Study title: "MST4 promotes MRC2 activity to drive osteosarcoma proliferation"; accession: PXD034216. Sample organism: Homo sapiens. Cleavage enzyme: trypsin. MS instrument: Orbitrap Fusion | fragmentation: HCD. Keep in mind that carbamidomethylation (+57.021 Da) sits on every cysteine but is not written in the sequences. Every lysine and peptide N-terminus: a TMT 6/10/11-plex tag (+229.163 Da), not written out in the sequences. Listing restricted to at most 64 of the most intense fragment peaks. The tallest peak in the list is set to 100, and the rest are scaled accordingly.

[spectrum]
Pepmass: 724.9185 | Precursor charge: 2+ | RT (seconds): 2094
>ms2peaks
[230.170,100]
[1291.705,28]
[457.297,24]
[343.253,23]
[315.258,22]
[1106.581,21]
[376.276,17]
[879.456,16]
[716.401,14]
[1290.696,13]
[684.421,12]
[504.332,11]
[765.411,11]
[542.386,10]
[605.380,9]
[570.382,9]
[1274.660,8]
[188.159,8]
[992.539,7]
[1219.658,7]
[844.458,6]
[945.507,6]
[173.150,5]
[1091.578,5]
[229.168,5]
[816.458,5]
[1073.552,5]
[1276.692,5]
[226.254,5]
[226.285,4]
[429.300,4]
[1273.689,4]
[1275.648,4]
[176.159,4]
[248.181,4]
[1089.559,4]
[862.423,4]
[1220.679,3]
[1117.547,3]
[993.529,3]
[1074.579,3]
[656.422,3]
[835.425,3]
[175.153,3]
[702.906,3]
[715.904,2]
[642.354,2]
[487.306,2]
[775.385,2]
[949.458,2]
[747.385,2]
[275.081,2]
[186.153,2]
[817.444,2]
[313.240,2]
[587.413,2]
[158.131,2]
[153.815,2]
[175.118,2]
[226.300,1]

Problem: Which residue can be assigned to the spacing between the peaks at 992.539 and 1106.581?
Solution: That is a gap of 114.042, so it matches asparagine (N) (residue mass 114.043).

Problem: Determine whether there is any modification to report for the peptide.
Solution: Negative.

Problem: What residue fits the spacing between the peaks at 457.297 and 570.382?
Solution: The step is 113.085; leucine or isoleucine (L/I) has residue mass 113.084 and matches it.

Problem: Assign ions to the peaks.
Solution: [(376.276, "y1 +K"), (504.332, "y2 +Q"), (605.380, "y3 +T"), (765.411, "y4 +C"), (879.456, "y5 +N"), (992.539, "y6 +L"), (1106.581, "y7 +N"), (343.253, "b1 +I"), (457.297, "b2 +N"), (570.382, "b3 +L"), (684.421, "b4 +N"), (844.458, "b5 +C"), (945.507, "b6 +T"), (1073.552, "b7 +Q"), (487.306, "y2-NH3"), (862.423, "y5-NH3"), (1089.559, "y7-NH3"), (315.258, "a1"), (429.300, "a2"), (542.386, "a3"), (816.458, "a5"), (715.904, "p-H2O^2+"), (716.401, "p-NH3^2+"), (275.081, "internal-NC"), (230.170, "whole tag")]

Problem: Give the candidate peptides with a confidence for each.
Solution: INLNCTQK [99%]

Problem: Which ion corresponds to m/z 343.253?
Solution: m/z 343.253 corresponds to b1, i.e. the first residue (I), charge 1+.

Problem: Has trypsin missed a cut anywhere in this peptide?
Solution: It has none.

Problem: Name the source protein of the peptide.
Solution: NIF3-like protein 1 (NIF3L1, Q9GZT8), residues 209 to 216.

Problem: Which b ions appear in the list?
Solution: b1, b2, b3, b4, b5, b6 and b7.